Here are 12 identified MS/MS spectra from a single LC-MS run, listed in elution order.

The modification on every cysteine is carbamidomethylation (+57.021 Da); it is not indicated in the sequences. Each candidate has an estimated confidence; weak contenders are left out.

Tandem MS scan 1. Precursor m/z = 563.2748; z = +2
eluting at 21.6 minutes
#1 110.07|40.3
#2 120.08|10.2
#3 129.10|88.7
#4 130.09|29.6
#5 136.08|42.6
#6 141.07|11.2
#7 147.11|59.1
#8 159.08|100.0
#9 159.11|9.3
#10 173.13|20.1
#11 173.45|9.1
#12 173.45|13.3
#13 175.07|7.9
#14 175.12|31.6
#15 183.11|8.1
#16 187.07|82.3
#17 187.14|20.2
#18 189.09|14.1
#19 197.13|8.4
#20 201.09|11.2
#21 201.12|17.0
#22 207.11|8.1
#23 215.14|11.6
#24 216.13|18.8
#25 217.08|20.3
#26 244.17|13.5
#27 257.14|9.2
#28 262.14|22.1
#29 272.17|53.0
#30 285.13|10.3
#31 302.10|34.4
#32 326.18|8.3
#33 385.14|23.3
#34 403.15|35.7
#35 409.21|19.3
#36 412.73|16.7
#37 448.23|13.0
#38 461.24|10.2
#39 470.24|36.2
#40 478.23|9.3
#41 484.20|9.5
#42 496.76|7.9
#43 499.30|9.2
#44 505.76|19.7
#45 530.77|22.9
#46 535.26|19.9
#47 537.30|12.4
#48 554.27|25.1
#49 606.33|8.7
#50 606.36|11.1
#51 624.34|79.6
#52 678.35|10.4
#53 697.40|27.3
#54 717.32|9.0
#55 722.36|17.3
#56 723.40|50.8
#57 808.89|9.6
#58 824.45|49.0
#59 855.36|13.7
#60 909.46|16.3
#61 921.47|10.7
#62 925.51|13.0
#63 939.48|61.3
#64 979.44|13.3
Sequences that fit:
* DADTVSKFDK | very high
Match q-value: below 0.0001
Ion assignments: 147.11 (y1), 262.14 (y2), 409.21 (y3), 537.30 (y4), 624.34 (y5), 723.40 (y6), 824.45 (y7), 412.73 (y7²⁺), 939.48 (y8), 470.24 (y8²⁺), 505.76 (y9²⁺), 187.07 (b2), 302.10 (b3), 403.15 (b4), 979.44 (b9), 129.10 (y1-H2O), 130.09 (y1-NH3), 606.33 (y5-H2O), 921.47 (y8-H2O), 461.24 (y8-H2O²⁺), 496.76 (y9-H2O²⁺), 385.14 (b4-H2O), 484.20 (b5-H2O), 159.08 (a2), 554.27 (parent-H2O²⁺), 173.13 (internal TV-CO), 183.11 (internal TV-H2O), 189.09 (internal DT-CO), 201.12 (internal TV), 216.13 (internal SK), 217.08 (internal DT), 478.23 (internal SKFD), 120.08 (imm(F))

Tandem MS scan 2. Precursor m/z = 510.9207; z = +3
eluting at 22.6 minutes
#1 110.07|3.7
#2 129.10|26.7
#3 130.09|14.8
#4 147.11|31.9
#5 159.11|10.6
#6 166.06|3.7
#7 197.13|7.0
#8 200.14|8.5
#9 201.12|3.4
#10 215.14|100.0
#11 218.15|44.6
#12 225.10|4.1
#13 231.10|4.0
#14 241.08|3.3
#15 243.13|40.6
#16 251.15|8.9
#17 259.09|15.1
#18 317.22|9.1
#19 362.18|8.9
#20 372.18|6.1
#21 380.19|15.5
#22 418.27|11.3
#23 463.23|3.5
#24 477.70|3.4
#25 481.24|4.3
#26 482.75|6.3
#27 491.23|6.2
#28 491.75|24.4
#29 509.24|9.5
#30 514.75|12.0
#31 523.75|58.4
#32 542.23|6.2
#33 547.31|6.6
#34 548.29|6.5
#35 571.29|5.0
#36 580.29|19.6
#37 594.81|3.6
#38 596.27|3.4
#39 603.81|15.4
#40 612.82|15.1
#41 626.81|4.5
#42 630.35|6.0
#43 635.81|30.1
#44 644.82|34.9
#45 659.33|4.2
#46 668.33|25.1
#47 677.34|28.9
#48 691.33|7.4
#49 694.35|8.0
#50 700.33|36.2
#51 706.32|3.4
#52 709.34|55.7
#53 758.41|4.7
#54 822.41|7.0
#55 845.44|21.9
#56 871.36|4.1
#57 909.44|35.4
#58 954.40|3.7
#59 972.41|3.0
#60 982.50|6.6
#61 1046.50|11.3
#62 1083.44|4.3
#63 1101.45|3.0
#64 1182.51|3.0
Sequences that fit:
* LEEIHSQM(ox)ETVAK | very high
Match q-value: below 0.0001
Ion assignments: 147.11 (y1), 218.15 (y2), 317.22 (y3), 159.11 (y3²⁺), 418.27 (y4), 547.31 (y5), 694.35 (y6), 822.41 (y7), 909.44 (y8), 1046.50 (y9), 523.75 (y9²⁺), 580.29 (y10²⁺), 644.82 (y11²⁺), 709.34 (y12²⁺), 243.13 (b2), 372.18 (b3), 129.10 (y1-H2O), 130.09 (y1-NH3), 200.14 (y2-H2O), 201.12 (y2-NH3), 630.35 (y6-CH4SO), 758.41 (y7-CH4SO), 845.44 (y8-CH4SO), 982.50 (y9-CH4SO), 491.75 (y9-CH4SO²⁺), 514.75 (y9-H2O²⁺), 548.29 (y10-CH4SO²⁺), 571.29 (y10-H2O²⁺), 612.82 (y11-CH4SO²⁺), 635.81 (y11-H2O²⁺), 677.34 (y12-CH4SO²⁺), 700.33 (y12-H2O²⁺), 215.14 (a2), 225.10 (internal HS), 231.10 (internal ET), 241.08 (internal EE-H2O), 251.15 (internal IH), 259.09 (internal EE), 362.18 (internal EIH-H2O), 380.19 (internal EIH), 509.24 (internal EEIH), 110.07 (imm(H))

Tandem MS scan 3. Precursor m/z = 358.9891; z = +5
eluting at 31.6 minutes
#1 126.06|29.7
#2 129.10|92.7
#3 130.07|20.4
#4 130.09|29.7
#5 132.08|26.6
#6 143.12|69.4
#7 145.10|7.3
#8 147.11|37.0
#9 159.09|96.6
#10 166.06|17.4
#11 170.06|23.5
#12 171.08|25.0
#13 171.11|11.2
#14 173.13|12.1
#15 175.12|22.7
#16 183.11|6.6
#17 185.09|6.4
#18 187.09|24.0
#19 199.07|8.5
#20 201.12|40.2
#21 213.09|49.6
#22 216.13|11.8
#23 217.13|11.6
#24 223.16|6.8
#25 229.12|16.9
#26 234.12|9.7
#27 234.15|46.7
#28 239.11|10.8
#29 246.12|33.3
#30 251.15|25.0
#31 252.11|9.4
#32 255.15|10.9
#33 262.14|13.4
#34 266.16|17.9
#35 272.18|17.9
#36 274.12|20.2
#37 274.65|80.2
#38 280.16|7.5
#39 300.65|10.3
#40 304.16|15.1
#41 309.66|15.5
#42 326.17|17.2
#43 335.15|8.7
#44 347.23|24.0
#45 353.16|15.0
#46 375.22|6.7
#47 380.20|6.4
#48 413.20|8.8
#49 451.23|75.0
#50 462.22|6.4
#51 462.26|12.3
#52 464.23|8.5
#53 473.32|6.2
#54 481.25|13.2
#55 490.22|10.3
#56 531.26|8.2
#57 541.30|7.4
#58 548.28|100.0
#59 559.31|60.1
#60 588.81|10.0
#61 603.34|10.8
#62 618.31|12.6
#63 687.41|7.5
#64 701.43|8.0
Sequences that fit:
* VESWIHTNHKPDISK | very high
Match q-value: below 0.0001
Ion assignments: 147.11 (y1), 234.15 (y2), 347.23 (y3), 462.26 (y4), 559.31 (y5), 280.16 (y5²⁺), 687.41 (y6), 588.81 (y10²⁺), 229.12 (b2), 129.10 (y1-H2O), 130.09 (y1-NH3), 216.13 (y2-H2O), 541.30 (y5-H2O), 201.12 (a2), 326.17 (internal PDI), 335.15 (internal HTN-H2O), 353.16 (internal HTN), 380.20 (internal NHK), 413.20 (internal PDIS), 481.25 (internal TNHK), 490.22 (internal HTNH), 159.09 (imm(W))

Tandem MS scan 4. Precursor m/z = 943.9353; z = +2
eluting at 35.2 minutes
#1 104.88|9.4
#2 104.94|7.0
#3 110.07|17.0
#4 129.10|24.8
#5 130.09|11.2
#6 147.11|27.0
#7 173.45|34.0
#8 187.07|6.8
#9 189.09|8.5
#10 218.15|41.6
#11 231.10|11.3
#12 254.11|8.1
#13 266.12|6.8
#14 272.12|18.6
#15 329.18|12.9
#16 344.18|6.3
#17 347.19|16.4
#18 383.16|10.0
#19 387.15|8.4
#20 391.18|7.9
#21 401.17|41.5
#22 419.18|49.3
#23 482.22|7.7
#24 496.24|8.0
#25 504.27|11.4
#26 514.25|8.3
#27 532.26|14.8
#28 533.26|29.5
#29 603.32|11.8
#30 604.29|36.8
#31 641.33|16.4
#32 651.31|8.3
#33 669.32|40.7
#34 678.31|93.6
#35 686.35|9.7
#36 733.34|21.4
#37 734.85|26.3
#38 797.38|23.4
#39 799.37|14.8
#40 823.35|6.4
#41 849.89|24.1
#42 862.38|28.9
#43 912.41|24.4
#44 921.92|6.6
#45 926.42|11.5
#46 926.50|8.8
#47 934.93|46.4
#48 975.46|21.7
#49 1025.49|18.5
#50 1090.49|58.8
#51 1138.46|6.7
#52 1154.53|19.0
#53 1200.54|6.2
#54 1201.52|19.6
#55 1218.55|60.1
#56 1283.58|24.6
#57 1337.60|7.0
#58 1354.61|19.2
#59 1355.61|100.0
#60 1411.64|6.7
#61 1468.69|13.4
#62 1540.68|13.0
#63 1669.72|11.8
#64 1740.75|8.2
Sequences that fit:
* STTEIHQDIEEAGEEAK | very high
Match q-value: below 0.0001
Ion assignments: 147.11 (y1), 218.15 (y2), 347.19 (y3), 533.26 (y5), 604.29 (y6), 733.34 (y7), 862.38 (y8), 975.46 (y9), 1090.49 (y10), 1218.55 (y11), 1355.61 (y12), 678.31 (y12²⁺), 1468.69 (y13), 734.85 (y13²⁺), 799.37 (y14²⁺), 849.89 (y15²⁺), 189.09 (b2), 419.18 (b4), 532.26 (b5), 669.32 (b6), 797.38 (b7), 912.41 (b8), 1025.49 (b9), 1154.53 (b10), 1283.58 (b11), 1354.61 (b12), 1411.64 (b13), 1540.68 (b14), 1669.72 (b15), 1740.75 (b16), 129.10 (y1-H2O), 130.09 (y1-NH3), 329.18 (y3-H2O), 1200.54 (y11-H2O), 1201.52 (y11-NH3), 272.12 (b3-H2O), 401.17 (b4-H2O), 514.25 (b5-H2O), 651.31 (b6-H2O), 1337.60 (b12-NH3), 391.18 (a4), 504.27 (a5), 641.33 (a6), 934.93 (parent-H2O²⁺), 187.07 (internal GE), 231.10 (internal TE), 266.12 (internal HQ), 344.18 (internal TEI), 387.15 (internal EEAG), 110.07 (imm(H))

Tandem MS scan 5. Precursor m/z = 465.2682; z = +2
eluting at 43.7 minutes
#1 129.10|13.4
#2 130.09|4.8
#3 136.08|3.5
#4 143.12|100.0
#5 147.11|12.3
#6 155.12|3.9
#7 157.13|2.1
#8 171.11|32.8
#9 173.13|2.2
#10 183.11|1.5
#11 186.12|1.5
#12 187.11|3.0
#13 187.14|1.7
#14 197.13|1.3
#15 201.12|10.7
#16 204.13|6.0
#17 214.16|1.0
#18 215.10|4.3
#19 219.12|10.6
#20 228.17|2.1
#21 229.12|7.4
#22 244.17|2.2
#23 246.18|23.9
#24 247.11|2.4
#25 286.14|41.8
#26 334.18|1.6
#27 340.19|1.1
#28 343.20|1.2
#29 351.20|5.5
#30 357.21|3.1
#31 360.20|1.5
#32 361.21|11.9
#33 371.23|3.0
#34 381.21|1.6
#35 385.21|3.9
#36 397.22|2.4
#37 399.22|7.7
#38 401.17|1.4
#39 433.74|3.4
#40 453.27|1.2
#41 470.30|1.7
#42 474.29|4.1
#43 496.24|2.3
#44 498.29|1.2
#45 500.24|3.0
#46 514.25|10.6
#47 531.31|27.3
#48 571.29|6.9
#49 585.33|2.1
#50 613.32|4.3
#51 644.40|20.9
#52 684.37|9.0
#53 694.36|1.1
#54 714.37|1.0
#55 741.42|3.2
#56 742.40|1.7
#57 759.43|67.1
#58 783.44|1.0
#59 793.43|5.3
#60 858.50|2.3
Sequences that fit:
* AVDLGLDVK | very high
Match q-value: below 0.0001
Ion assignments: 147.11 (y1), 246.18 (y2), 361.21 (y3), 474.29 (y4), 531.31 (y5), 644.40 (y6), 759.43 (y7), 858.50 (y8), 171.11 (b2), 286.14 (b3), 399.22 (b4), 129.10 (y1-H2O), 130.09 (y1-NH3), 228.17 (y2-H2O), 343.20 (y3-H2O), 741.42 (y7-H2O), 742.40 (y7-NH3), 381.21 (b4-H2O), 143.12 (a2), 371.23 (a4), 187.11 (internal VD-CO), 201.12 (internal DL-CO), 215.10 (internal VD), 229.12 (internal DL), 385.21 (internal VDLG)

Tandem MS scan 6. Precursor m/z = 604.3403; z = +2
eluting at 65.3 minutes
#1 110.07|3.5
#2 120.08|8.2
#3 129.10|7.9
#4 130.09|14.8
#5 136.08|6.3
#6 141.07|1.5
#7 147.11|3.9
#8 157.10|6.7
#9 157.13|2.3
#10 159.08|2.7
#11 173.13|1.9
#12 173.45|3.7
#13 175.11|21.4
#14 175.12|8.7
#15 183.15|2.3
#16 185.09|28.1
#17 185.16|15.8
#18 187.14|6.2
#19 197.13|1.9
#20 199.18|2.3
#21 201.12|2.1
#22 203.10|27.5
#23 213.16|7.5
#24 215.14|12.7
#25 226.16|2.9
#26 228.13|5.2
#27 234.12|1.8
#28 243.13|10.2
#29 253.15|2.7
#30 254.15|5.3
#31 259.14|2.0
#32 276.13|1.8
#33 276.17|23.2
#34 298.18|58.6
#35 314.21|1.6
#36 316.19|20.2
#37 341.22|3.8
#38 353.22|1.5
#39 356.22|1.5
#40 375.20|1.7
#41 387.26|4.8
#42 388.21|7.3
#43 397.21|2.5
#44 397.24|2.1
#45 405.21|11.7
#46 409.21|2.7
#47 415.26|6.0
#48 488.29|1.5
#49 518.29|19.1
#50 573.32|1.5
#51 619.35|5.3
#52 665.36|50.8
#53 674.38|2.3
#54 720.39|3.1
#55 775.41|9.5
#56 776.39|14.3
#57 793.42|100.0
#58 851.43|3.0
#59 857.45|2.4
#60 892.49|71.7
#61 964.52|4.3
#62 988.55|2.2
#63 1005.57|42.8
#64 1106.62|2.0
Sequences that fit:
* TTLVQFLETR | very high
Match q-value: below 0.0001
Ion assignments: 175.12 (y1), 276.17 (y2), 405.21 (y3), 518.29 (y4), 665.36 (y5), 793.42 (y6), 397.21 (y6²⁺), 892.49 (y7), 1005.57 (y8), 1106.62 (y9), 203.10 (b2), 316.19 (b3), 415.26 (b4), 259.14 (y2-NH3), 775.41 (y6-H2O), 776.39 (y6-NH3), 388.21 (y6-H2O²⁺), 988.55 (y8-NH3), 185.09 (b2-H2O), 298.18 (b3-H2O), 397.24 (b4-H2O), 175.11 (a2), 387.26 (a4), 185.16 (internal LV-CO), 187.14 (internal TL-CO), 197.13 (internal TL-H2O), 213.16 (internal LV), 215.14 (internal TL), 228.13 (internal VQ), 243.13 (internal LE), 276.13 (internal QF), 314.21 (internal TLV), 341.22 (internal LVQ), 375.20 (internal VQF), 488.29 (internal LVQF), 120.08 (imm(F))

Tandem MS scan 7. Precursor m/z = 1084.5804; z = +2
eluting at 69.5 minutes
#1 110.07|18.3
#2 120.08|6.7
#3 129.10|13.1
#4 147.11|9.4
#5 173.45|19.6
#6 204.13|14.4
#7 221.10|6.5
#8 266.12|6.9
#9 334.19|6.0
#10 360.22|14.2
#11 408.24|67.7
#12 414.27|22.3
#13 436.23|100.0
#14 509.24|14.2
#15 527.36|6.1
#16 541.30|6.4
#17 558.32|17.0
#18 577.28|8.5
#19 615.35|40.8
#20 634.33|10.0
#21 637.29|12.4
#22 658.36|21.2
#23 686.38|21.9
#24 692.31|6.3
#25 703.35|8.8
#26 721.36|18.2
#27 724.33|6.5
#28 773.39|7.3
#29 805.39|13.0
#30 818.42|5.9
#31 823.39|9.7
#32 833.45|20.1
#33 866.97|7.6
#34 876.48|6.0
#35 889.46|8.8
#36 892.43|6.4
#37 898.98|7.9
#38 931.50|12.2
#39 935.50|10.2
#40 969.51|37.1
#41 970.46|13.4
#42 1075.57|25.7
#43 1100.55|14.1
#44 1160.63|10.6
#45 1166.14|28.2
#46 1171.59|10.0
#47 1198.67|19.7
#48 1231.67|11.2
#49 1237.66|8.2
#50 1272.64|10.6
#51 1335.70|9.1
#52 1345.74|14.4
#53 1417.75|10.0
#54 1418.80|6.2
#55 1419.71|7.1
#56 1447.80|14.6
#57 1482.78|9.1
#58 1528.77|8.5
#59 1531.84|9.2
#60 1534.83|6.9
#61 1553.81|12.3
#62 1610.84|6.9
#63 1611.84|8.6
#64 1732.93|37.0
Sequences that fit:
* AGLGHPTSPIGSFLFAGPTGVGK | very high
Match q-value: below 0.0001
Ion assignments: 147.11 (y1), 204.13 (y2), 360.22 (y4), 558.32 (y6), 615.35 (y7), 686.38 (y8), 833.45 (y9), 1237.66 (y13), 1447.80 (y15), 1534.83 (y16), 1732.93 (y18), 866.97 (y18²⁺), 935.50 (y19²⁺), 436.23 (b5), 634.33 (b7), 721.36 (b8), 931.50 (b10), 1335.70 (b14), 1482.78 (b15), 1553.81 (b16), 1610.84 (b17), 129.10 (y1-H2O), 541.30 (y6-NH3), 703.35 (b8-H2O), 408.24 (a5), 110.07 (imm(H)), 120.08 (imm(F)), 1611.84 (b17 isotope)

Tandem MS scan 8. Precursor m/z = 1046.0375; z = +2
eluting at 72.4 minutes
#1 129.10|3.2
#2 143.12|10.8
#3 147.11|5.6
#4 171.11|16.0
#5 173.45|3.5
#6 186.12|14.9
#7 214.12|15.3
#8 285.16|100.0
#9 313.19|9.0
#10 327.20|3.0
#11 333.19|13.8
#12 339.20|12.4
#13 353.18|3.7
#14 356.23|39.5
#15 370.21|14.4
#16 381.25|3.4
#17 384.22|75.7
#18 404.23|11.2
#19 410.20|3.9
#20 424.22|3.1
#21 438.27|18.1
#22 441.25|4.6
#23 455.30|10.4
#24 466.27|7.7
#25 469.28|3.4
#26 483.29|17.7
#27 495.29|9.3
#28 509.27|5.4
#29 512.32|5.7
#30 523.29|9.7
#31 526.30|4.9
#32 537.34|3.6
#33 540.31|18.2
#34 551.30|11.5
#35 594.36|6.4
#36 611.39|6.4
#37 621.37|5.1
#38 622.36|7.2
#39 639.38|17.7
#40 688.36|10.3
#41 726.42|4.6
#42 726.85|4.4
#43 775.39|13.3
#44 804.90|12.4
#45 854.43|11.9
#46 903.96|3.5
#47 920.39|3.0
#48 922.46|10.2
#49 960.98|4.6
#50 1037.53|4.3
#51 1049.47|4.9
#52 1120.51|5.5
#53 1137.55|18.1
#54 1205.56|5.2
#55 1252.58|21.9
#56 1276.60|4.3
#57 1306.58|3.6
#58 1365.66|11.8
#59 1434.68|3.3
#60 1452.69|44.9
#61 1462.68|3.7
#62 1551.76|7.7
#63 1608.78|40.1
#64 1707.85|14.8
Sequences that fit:
* GINVVGVSIDSQFSHFAWK | very high
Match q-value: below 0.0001
Ion assignments: 147.11 (y1), 333.19 (y2), 404.23 (y3), 551.30 (y4), 688.36 (y5), 775.39 (y6), 922.46 (y7), 1137.55 (y9), 1252.58 (y10), 1365.66 (y11), 1452.69 (y12), 726.85 (y12²⁺), 1551.76 (y13), 1608.78 (y14), 804.90 (y14²⁺), 1707.85 (y15), 854.43 (y15²⁺), 903.96 (y16²⁺), 960.98 (y17²⁺), 171.11 (b2), 285.16 (b3), 384.22 (b4), 483.29 (b5), 540.31 (b6), 639.38 (b7), 726.42 (b8), 129.10 (y1-H2O), 1434.68 (y12-H2O), 466.27 (b5-NH3), 523.29 (b6-NH3), 621.37 (b7-H2O), 622.36 (b7-NH3), 143.12 (a2), 356.23 (a4), 455.30 (a5), 512.32 (a6), 611.39 (a7), 1037.53 (parent-NH3²⁺), 186.12 (internal NV-CO), 214.12 (internal NV), 313.19 (internal NVV), 327.20 (internal INV), 370.21 (internal NVVG)

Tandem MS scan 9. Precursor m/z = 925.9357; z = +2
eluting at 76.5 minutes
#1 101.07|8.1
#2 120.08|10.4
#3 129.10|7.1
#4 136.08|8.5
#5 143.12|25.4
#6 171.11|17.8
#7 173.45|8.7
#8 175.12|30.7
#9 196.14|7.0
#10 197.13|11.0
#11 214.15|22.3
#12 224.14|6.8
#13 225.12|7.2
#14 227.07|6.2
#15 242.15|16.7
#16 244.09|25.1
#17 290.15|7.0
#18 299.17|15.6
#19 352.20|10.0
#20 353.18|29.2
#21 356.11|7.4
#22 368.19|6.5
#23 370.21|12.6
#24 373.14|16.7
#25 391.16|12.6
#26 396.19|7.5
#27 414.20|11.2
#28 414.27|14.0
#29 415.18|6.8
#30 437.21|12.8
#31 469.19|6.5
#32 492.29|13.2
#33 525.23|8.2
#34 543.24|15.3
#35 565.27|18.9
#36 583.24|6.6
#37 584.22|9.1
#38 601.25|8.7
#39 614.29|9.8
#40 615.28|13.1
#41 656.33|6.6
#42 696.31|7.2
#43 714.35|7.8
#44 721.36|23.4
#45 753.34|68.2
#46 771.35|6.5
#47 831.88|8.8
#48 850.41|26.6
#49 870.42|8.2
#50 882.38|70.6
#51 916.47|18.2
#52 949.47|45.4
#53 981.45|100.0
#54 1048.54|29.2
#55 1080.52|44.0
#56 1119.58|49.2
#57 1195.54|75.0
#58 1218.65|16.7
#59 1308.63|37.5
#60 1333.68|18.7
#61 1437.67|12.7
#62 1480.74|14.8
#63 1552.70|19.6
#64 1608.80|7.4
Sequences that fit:
* GIQDELDVVEGMQFDR | very high
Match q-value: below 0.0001
Ion assignments: 175.12 (y1), 290.15 (y2), 437.21 (y3), 565.27 (y4), 696.31 (y5), 753.34 (y6), 882.38 (y7), 981.45 (y8), 1080.52 (y9), 1195.54 (y10), 1308.63 (y11), 1437.67 (y12), 1552.70 (y13), 171.11 (b2), 299.17 (b3), 414.20 (b4), 543.24 (b5), 656.33 (b6), 771.35 (b7), 870.42 (b8), 831.88 (y14-H2O²⁺), 396.19 (b4-H2O), 525.23 (b5-H2O), 143.12 (a2), 214.15 (internal IQ-CO), 242.15 (internal IQ), 244.09 (internal QD), 373.14 (internal QDE), 391.16 (internal QFD), 101.07 (imm(Q)), 120.08 (imm(F))

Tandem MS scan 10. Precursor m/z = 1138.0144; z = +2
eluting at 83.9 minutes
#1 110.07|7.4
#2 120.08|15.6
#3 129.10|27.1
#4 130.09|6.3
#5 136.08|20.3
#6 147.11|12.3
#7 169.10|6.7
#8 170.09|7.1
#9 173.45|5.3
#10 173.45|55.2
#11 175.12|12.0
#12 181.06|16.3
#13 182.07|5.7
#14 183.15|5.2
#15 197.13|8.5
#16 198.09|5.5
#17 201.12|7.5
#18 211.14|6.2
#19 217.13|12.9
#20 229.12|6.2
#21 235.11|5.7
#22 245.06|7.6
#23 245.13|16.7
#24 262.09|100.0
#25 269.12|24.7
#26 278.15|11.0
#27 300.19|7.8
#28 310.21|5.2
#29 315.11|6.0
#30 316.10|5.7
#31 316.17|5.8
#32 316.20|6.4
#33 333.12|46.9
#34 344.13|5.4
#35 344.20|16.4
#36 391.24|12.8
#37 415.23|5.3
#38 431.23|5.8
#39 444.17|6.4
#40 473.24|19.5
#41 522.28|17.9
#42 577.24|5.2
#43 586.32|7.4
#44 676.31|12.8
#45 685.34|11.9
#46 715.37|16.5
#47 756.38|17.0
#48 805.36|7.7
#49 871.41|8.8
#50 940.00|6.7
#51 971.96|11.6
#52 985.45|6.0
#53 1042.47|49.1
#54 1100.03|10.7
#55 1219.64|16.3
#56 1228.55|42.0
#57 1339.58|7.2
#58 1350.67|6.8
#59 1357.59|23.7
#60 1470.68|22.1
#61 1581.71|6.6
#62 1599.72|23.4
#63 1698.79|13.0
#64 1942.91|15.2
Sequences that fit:
* NM(ox)APFVELEWGNDAYMLMK | very high
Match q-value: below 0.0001
Ion assignments: 147.11 (y1), 278.15 (y2), 391.24 (y3), 522.28 (y4), 685.34 (y5), 756.38 (y6), 871.41 (y7), 985.45 (y8), 1042.47 (y9), 1228.55 (y10), 1357.59 (y11), 1470.68 (y12), 1599.72 (y13), 1698.79 (y14), 1942.91 (y16), 971.96 (y16²⁺), 262.09 (b2), 333.12 (b3), 577.24 (b5), 676.31 (b6), 805.36 (b7), 129.10 (y1-H2O), 130.09 (y1-NH3), 1339.58 (y11-H2O), 1581.71 (y13-H2O), 198.09 (b2-CH4SO), 245.06 (b2-NH3), 269.12 (b3-CH4SO), 315.11 (b3-H2O), 316.10 (b3-NH3), 169.10 (internal AP), 201.12 (internal VE-CO), 217.13 (internal PF-CO), 229.12 (internal VE), 235.11 (internal AY), 245.13 (internal PF), 316.17 (internal APF), 344.20 (internal PFV), 415.23 (internal APFV), 473.24 (internal PFVE), 586.32 (internal PFVEL), 715.37 (internal PFVELE), 120.08 (imm(F)), 136.08 (imm(Y))

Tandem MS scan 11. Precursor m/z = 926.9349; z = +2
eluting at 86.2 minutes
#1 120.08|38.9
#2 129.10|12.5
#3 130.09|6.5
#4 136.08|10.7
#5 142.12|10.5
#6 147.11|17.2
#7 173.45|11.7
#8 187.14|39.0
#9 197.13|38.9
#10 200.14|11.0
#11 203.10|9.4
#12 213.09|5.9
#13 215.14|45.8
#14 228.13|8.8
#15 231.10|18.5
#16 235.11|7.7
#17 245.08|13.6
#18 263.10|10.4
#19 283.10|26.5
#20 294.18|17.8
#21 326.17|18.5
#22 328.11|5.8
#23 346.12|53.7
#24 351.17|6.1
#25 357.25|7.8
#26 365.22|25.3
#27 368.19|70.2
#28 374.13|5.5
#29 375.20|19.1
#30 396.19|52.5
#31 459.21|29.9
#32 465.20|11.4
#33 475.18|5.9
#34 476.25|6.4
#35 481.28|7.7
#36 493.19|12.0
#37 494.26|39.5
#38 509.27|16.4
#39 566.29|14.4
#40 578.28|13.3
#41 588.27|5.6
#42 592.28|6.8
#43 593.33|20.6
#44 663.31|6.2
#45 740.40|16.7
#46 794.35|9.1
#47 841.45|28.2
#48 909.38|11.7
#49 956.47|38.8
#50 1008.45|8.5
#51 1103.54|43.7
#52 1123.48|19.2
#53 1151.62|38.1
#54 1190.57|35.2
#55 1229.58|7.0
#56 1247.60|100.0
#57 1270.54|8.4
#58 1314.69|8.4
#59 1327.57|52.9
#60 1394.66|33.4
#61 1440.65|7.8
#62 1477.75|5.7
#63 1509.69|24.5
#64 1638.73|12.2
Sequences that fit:
* ITEDFGSFDTFVEAFK | very high
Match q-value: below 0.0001
Ion assignments: 147.11 (y1), 294.18 (y2), 365.22 (y3), 494.26 (y4), 593.33 (y5), 740.40 (y6), 841.45 (y7), 956.47 (y8), 1103.54 (y9), 1190.57 (y10), 1247.60 (y11), 1394.66 (y12), 1509.69 (y13), 1638.73 (y14), 215.14 (b2), 459.21 (b4), 129.10 (y1-H2O), 130.09 (y1-NH3), 476.25 (y4-H2O), 1229.58 (y11-H2O), 197.13 (b2-H2O), 326.17 (b3-H2O), 588.27 (b5-H2O), 187.14 (a2), 203.10 (internal TE-CO), 213.09 (internal TE-H2O), 231.10 (internal TE), 235.11 (internal SF), 245.08 (internal ED), 263.10 (internal DF), 328.11 (internal TED-H2O), 346.12 (internal TED), 493.19 (internal TEDF), 120.08 (imm(F))
Apparently also in the isolation window: NLFYYPVIAFSQYAR [z=2] - 228.13 (b2), 375.20 (b3), 1151.62 (y10), 1314.69 (y11), 1477.75 (y12)

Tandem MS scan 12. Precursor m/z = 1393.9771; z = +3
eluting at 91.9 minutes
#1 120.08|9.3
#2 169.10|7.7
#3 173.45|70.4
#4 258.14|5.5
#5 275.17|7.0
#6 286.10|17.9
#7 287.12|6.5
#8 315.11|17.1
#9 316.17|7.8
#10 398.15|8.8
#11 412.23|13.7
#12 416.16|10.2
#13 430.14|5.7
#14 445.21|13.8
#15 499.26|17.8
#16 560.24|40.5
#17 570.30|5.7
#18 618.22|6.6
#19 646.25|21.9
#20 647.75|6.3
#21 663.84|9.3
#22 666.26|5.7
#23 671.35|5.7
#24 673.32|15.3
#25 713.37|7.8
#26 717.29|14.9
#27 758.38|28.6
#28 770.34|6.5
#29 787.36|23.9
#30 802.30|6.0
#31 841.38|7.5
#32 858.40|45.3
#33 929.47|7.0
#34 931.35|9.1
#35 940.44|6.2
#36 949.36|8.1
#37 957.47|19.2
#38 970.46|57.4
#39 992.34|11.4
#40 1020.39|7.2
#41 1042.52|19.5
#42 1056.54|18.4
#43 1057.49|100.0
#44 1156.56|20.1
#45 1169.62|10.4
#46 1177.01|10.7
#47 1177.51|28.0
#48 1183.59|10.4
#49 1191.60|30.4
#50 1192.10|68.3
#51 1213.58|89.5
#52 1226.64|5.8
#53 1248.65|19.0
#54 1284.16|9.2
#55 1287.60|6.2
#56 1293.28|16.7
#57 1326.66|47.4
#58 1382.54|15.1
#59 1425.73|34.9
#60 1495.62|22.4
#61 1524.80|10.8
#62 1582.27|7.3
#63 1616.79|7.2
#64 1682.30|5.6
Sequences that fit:
* DSTPGCTTEACDFTAALPAFEDLNAVVLGVSPDSTASHQK | high
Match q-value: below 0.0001
Ion assignments: 275.17 (y2), 412.23 (y3), 499.26 (y4), 570.30 (y5), 671.35 (y6), 758.38 (y7), 970.46 (y9), 1057.49 (y10), 1156.56 (y11), 1213.58 (y12), 1326.66 (y13), 663.84 (y13²⁺), 1425.73 (y14), 713.37 (y14²⁺), 1524.80 (y15), 1191.60 (y23²⁺), 618.22 (b6), 949.36 (b9), 1020.39 (b10), 258.14 (y2-NH3), 286.10 (b3-H2O), 802.30 (b8-H2O), 931.35 (b9-H2O), 169.10 (internal PA), 315.11 (internal PGC), 316.17 (internal PAF), 416.16 (internal TPGC), 445.21 (internal PAFE), 560.24 (internal PAFED), 646.25 (internal PGCTTE), 673.32 (internal PAFEDL), 120.08 (imm(F)), 1192.10 (y23²⁺ isotope)

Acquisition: Organisms in this study: Sulfurospirillum multivorans and Sulfurospirillum cavolei NBRC 109482. Proteomics of Sulfurospirillum multivorans and Sulfurospirillum cavolei to study fermentative hydrogen production. Cells were grown on pyruvate alone (fermentation) or pyruvate with fumarate as electron acceptor (respiration), and their proteomes were compared to identify the hydrogenase and enzymes involved in fermentation. Recorded for this sample: material: cells; extract: crude extract, short SDS gel cleanup. Proteolytic enzyme: trypsin. Acquired on Orbitrap Fusion with HCD.